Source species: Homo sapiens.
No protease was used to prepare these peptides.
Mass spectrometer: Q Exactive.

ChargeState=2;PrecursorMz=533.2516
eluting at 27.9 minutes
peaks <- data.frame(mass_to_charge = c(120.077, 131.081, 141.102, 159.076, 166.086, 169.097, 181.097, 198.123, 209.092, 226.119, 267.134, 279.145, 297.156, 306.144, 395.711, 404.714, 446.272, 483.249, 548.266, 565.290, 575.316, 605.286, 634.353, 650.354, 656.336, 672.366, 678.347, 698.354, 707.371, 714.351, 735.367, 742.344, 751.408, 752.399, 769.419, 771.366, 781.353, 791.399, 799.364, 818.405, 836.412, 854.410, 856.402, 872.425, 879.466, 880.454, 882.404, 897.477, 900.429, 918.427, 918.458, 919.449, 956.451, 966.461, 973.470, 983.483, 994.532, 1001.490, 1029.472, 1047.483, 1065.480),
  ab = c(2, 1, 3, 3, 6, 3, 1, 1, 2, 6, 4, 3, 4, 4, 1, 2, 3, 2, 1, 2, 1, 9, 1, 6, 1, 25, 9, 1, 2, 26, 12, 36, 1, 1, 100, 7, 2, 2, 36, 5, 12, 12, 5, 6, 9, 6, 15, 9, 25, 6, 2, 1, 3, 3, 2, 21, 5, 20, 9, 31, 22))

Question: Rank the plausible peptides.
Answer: M(+15.99)PRFGHGTF
Estimated probability: 0.99
Competing matches: none close

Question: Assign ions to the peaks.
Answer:
166.086,y1
267.134,y2
918.458,y8
548.266,b4
605.286,b5
742.344,b6
799.364,b7
306.144,y3-H2O
181.097,b2-CH4SO
678.347,b6-CH4SO
735.367,b7-CH4SO
781.353,b7-H2O
836.412,b8-CH4SO
882.404,b8-H2O
714.351,a6
771.366,a7
Likely co-fragmented peptide: APQPPEGRTL (2+), giving b2 169.097, b3 297.156, y4 446.272, y5 575.316, y6 672.366, y7 769.419, y8 897.477, y9 994.532